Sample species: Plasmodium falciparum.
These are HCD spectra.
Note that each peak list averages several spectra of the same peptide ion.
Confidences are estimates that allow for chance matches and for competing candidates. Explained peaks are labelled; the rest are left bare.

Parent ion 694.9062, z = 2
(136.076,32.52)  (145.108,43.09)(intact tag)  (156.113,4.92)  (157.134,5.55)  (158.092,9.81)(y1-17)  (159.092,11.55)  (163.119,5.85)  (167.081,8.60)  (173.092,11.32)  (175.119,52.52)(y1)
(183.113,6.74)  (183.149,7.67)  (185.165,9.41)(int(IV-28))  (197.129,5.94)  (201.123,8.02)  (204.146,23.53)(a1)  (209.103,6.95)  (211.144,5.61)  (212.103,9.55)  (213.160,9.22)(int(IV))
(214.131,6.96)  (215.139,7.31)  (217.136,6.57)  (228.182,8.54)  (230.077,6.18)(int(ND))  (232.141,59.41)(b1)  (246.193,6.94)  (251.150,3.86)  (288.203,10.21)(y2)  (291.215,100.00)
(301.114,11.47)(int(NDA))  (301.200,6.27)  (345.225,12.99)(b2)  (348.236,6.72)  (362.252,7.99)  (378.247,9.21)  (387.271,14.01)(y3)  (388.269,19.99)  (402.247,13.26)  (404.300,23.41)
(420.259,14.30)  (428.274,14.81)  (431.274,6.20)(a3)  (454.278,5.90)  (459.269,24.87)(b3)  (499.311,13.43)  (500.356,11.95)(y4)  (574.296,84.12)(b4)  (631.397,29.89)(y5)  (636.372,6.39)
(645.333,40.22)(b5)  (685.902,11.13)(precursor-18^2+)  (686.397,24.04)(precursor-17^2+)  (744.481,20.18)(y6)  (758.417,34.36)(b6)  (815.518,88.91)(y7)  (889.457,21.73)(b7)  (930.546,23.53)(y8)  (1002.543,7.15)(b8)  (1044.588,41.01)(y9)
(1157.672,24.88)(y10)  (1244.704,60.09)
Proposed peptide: [iTRAQ4plex]-SINDAIMIVLR (prob. 0.99)
Mods: an iTRAQ 4-plex tag on the N-terminus; Monoisotopic mass: 1387.7979 Da; Explained intensity: 62%; Backbone bonds with an ion: 10 of 10; Protein match: T-complex protein 1 subunit eta (MAL3P3.6, O77323); Residues whose order the peaks leave open: none